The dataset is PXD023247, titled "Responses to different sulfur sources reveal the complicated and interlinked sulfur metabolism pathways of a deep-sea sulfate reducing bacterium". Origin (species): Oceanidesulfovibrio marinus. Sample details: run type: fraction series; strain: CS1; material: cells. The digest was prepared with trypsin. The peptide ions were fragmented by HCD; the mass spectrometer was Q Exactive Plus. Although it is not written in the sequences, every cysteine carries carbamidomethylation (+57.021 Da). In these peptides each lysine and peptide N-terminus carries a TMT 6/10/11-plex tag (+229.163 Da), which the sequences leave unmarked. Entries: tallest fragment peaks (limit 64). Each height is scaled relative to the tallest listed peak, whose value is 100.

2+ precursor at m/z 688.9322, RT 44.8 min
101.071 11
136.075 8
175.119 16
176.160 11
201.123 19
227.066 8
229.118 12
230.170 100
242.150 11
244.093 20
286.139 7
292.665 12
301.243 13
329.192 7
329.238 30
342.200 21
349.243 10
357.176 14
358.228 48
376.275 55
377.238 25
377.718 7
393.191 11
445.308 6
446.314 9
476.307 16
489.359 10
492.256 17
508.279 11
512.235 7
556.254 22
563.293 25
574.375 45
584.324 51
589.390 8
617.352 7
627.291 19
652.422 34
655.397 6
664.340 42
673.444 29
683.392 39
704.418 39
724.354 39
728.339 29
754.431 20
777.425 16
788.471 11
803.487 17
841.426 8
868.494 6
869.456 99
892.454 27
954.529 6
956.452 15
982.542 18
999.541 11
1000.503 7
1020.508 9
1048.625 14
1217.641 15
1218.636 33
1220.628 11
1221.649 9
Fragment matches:
| m/z | ion |
|---|---|
| 230.170 | intact tag |
| 376.275 | y1+ |
| 574.375 | y3+ |
| 704.418 | b4+ |
| 329.238 | b1+ |
| 673.444 | y4+ |
| 803.487 | b5+ |
| 476.307 | b2+ |
| 1048.625 | y7+ |
| 301.243 | a1+ |
| 788.471 | y5+ |
| 589.390 | b3+ |
Leading candidate: VFIDVPTK, probability 99%
Modifications: only the fixed ones | Chemical formula: C60[13C]8H111N11[15N]2O16 | Calculated monoisotopic mass: 1375.8481 Da | Bond coverage: 6 of 7 | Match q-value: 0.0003 | Species: Oceanidesulfovibrio marinus | Order not shown by the fragments: P6-T7
Probable co-eluting peptide: QPEVADLQDLTAYAM(ox)R, charge 3, m/z 689.35; its peaks: y1+ 175.119, y3+ 393.191, y4+ 556.254, b3+ 584.324, y5+ 627.291, b4+ 683.392, y6+ 728.339, b5+ 754.431, y7+ 841.426, b6+ 869.456, y8+ 956.452, b7+ 982.542